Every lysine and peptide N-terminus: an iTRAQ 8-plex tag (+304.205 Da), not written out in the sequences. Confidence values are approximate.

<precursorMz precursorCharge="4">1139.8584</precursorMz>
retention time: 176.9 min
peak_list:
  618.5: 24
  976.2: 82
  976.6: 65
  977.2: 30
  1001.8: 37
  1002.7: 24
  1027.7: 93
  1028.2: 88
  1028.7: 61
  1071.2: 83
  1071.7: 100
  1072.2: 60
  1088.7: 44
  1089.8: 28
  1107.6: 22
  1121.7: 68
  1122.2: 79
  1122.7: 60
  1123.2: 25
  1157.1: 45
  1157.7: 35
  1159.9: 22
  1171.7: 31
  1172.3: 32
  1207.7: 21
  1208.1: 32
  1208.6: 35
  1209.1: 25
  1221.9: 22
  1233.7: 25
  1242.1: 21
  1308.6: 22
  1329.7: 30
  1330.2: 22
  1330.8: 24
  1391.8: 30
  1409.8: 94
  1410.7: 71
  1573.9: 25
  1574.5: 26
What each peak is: 1001.8: y6 | 1088.7: y7 | 1159.9: y8 | 1028.2: y16 2+ | 1122.2: y18 2+ | 1171.7: y19 2+ | 1330.2: y22 2+ | 1573.9: y27 2+ | 618.5: b3 | 1221.9: b9 | 1308.6: b10 | 1409.8: b11 | 1157.1: b20 2+ | 1207.7: b21 2+ | 1391.8: b11-H2O | 1242.1: b22-H2O 2+ | 1071.7: y17 2+ or y7-NH3 | 1107.6: b8 or b19 2+ | 1002.7: y6 isotope | 1089.8: y7 isotope | 1410.7: b11 isotope
Peptide matches: {"SLLSTGDENSTPGDAFGEMVTSPLTQ[+0.9840]LTLQASPLQIVK picked at isotope +1": "50%", "SLLSTGDENSTPGDAFGEMVTSPLTQLTLQ[+0.9840]ASPLQIVK picked at isotope +1": "35%"}
From protein: Myocardin-related transcription factor A (Mrtfa, Q8K4J6) | Location: 499-536 | Observed mass: 4555.404 Da (M+1 peak)

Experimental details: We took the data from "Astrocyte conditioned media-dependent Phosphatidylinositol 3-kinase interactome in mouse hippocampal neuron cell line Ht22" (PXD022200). The specimen is from Mus musculus. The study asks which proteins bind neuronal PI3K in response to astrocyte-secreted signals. Sample details: strain: Ht22; material: cells; extract: PI3K p85 immunoprecipitate; mixed channels: astrocyte conditioned media x3, cell-free media x3, blocking-peptide negative control. Enzyme: trypsin. The peptide ions were fragmented by CID; the mass spectrometer was Orbitrap Fusion. Expect fragment mass errors of up to 0.5 m/z.